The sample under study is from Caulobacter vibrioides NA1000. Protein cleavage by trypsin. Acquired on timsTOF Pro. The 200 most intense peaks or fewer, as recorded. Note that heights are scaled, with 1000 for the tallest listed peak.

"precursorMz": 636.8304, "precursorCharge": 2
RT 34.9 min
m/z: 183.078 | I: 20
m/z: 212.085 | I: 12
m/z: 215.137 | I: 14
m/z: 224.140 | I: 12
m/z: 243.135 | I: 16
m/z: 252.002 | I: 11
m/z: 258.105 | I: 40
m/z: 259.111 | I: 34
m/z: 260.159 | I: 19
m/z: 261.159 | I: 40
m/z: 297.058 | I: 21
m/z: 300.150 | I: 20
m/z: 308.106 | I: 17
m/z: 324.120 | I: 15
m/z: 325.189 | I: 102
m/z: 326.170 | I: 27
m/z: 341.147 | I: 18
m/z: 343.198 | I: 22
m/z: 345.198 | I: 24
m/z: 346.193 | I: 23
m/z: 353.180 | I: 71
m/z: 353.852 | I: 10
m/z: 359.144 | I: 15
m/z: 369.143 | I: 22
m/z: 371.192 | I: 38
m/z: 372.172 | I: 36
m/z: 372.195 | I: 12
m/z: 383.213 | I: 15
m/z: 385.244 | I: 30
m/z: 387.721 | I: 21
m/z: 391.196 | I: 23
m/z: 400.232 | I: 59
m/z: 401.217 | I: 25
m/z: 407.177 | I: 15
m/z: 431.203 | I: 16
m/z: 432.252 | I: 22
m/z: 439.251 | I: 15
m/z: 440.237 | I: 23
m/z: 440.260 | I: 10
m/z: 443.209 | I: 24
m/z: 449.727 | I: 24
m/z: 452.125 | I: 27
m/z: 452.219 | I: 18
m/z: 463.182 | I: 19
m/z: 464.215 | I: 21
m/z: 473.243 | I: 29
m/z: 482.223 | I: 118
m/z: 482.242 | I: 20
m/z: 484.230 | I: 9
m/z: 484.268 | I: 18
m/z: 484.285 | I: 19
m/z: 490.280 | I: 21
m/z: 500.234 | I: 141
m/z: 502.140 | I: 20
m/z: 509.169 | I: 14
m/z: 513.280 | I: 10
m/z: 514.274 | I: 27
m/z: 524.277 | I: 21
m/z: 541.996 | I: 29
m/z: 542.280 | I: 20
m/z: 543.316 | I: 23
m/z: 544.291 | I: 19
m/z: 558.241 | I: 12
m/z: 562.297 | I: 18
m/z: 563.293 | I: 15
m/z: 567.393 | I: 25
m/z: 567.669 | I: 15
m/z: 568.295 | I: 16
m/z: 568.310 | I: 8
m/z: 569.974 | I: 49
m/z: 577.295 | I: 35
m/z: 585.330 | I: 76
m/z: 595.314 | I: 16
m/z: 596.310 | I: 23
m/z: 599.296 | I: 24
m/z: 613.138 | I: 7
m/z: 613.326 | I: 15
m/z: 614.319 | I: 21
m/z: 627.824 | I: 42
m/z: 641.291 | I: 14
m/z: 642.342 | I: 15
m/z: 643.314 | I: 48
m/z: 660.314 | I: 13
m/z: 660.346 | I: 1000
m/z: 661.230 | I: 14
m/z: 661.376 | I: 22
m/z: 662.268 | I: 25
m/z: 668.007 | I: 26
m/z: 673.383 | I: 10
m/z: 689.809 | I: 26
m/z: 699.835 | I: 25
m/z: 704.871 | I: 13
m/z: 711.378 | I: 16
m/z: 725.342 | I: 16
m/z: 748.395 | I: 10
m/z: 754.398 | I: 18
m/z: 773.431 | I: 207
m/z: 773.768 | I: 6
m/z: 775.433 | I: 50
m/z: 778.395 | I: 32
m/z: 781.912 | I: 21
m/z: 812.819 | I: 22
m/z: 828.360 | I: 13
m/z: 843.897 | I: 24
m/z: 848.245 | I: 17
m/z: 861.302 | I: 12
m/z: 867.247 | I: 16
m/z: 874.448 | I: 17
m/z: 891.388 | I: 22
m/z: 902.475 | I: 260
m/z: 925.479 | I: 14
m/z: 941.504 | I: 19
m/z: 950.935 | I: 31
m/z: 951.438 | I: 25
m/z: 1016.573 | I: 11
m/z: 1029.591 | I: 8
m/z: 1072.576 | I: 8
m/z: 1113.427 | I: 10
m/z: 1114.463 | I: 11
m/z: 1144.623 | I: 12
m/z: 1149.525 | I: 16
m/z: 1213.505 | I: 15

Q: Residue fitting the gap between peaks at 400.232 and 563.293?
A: Gap 163.061: tyrosine (Y), residue mass 163.063.

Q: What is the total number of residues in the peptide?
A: It has 11 residues.

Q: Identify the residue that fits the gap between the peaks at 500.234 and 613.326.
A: Gap of 113.092 observed, consistent with residue mass 113.084 for leucine or isoleucine (L/I).

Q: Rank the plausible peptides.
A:
#1 EAGIEIPYPQR [0.99]

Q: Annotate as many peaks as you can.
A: 400.232 (y3), 563.293 (y4), 660.346 (y5), 773.431 (y6), 902.475 (y7), 1072.576 (y9), 258.105 (b3), 371.192 (b4), 500.234 (b5), 613.326 (b6), 643.314 (y5-NH3), 183.078 (b2-H2O), 353.180 (b4-H2O), 482.223 (b5-H2O), 595.314 (b6-H2O), 343.198 (a4), 627.824 (prec-H2O²⁺), 215.137 (IE-CO internal), 243.135 (IE internal), 372.195 (b4 isotope)

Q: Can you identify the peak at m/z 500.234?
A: The peak at m/z 500.234 is the ion b5, which here means the first 5 residues (EAGIE), charge 1+.